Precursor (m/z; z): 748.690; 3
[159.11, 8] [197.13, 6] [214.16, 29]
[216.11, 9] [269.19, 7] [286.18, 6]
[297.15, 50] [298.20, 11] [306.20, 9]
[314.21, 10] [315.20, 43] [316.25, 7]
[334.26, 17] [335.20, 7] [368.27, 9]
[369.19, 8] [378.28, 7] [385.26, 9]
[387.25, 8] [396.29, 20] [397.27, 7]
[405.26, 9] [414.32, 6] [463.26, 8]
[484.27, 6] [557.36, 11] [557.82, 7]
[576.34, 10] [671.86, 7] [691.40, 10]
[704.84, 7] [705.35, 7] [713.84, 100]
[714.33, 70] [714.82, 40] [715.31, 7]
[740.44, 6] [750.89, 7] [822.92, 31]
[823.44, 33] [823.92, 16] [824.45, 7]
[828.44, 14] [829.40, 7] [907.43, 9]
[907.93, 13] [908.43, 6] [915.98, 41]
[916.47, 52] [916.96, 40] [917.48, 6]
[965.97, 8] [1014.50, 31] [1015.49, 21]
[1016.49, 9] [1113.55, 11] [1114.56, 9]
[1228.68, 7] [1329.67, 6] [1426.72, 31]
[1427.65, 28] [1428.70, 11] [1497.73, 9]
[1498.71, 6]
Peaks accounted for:
  159.11 imm. W
  197.13 b2-NH3
  214.16 b2
  297.15 b3-H2O
  315.20 b3
  396.29 b4-H2O
  414.32 b4
  463.26 y3
  557.36 y9^2 or b10-H2O^2
  576.34 y4
  691.40 y5
  704.84 y12-H2O^2
  713.84 y12^2
  740.44 y13-H2O^2
  822.92 y14^2
  828.44 y6
  829.40 y6 M+1
  915.98 y15^2
  1014.50 y8
  1015.49 y8 M+1
  1113.55 y9
  1114.56 y9 M+1
  1228.68 y10
  1329.67 y11
  1426.72 y12
  1427.65 y12 M+1
  1497.73 y13
  1498.71 y13 M+1
What it could be:
1) VNTVWFAPTDVGEHDIQC[+57.0215]R 0.99
Chemical formula: C98H146N28O31S
Explained intensity: 53%
Bond coverage: 14 of 18
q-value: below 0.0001
Organism: Nitrosopumilus maritimus
Stretches of unproven order: V1-N2, G12-E13, Q17-R19

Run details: The sample comes from Nitrosopumilus maritimus SCM1. Mid-exponential cells; proteins extracted by modified bead-beating method, trypsin digested; LC-MS/MS on Dionex nanoLC coupled to Thermo Orbitrap Fusion. Experimental condition: strain: SCM1; material: whole cells; medium: trace metal clean medium with 1 mM ammonia. For digestion, trypsin was used. MS/MS acquired on Orbitrap Fusion. Fragment tolerance: 0.5 m/z.